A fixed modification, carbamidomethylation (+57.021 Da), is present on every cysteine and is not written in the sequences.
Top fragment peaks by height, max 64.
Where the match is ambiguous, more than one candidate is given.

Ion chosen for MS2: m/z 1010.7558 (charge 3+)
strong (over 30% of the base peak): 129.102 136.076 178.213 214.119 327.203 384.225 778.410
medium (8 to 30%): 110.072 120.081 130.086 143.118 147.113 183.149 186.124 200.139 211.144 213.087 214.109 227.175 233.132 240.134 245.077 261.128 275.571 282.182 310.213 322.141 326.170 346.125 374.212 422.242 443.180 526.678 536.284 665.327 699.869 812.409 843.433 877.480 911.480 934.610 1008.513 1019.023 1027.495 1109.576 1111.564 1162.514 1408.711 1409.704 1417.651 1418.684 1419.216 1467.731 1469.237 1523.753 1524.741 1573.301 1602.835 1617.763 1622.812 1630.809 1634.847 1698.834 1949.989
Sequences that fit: no reliable match
Precursor neutral mass: 3029.246 Da

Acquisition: Material from Borreliella burgdorferi was analysed. The sample: run type: fraction series; strain: B31-5A4; extract: total proteome, high pH reversed-phase fractionation; fraction: fraction 4.